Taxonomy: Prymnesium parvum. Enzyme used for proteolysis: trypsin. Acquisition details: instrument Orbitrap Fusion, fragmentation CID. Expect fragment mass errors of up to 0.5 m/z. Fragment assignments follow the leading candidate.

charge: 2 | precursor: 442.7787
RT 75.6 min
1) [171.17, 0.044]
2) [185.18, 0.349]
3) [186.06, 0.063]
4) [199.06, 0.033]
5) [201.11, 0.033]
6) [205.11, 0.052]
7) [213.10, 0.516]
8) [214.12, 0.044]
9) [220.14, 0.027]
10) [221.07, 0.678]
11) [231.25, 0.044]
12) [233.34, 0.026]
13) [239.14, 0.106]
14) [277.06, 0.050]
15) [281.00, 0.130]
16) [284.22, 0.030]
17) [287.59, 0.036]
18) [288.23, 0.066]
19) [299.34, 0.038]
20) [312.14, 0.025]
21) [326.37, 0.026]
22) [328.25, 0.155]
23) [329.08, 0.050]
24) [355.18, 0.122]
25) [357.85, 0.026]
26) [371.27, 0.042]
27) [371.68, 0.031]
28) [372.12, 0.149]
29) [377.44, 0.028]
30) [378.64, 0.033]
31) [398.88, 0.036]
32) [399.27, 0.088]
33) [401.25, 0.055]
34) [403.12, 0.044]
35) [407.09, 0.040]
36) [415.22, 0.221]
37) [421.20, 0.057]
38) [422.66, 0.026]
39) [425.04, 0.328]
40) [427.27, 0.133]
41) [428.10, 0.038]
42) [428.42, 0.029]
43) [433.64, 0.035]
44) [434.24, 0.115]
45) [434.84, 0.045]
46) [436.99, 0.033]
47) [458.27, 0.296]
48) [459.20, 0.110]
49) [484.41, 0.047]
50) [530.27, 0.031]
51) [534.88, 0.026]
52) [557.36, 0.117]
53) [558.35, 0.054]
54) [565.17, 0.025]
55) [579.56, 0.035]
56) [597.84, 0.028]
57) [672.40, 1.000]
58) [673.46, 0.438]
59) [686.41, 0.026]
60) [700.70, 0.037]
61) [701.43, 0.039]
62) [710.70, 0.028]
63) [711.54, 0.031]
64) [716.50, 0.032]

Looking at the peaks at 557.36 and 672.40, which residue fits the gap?
Subtraction gives 115.04, which matches the residue mass of aspartate (D) (115.03).

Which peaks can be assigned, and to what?
288.23 = y2 +IR, 401.25 = y3 +L, 458.27 = y4 +G, 557.36 = y5 +V, 672.40 = y6 +D, 213.10 = b2 +VL, 328.25 = b3 +D, 427.27 = b4 +V, 185.18 = a2, 399.27 = a4, 428.10 = b4 iso1, 459.20 = y4 iso1, 558.35 = y5 iso1, 673.46 = y6 iso1

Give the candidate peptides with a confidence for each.
VLDVGLIR
Confidence: very high, 99%
Lower-ranked matches: nothing close